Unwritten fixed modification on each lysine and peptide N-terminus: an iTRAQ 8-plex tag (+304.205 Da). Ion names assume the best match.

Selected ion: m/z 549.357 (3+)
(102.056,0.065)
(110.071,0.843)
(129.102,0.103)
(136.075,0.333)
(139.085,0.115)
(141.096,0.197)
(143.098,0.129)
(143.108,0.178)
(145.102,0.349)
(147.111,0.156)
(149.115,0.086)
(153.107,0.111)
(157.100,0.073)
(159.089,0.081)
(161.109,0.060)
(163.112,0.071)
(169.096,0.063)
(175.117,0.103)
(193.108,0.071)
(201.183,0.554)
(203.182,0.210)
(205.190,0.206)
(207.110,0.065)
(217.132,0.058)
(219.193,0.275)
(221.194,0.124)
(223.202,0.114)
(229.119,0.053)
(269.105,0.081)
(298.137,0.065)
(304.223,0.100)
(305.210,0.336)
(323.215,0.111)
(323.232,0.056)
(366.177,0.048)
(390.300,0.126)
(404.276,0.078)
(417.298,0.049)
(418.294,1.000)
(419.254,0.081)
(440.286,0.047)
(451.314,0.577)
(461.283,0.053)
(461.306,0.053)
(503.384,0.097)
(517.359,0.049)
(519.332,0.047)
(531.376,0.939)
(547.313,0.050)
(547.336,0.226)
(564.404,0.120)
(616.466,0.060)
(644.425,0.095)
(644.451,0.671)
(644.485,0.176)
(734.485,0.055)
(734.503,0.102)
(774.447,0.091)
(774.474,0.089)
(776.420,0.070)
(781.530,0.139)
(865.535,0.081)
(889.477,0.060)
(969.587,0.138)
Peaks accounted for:
451.314: y1
564.404: y2
734.503: y4
865.535: y5
418.294: b1
531.376: b2
644.451: b3
781.530: b4
969.587: b6
390.300: a1
503.384: a2
616.466: a3
110.071: Imm-H
305.210: cleaved tag
Rank 1: LLIHMGLLK (0.99)
Mods: only the fixed ones; Elemental formula: C63[13C]14H136N18[15N]2O16S; Theoretical neutral mass: 1645.0574 Da; Bonds covered: 8 of 8; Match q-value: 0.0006; Protein: Ran-GTPase activating protein 1 C-terminal domain-containing protein (RANGAP1, A0ABI8AEX2); Protein positions: 550-558

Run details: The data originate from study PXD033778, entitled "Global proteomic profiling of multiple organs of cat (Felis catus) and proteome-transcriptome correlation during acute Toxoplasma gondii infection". Biological source: Felis catus. Sample details: time: 7 days post-infection. The protease here was trypsin. Data acquired on TripleTOF 5600.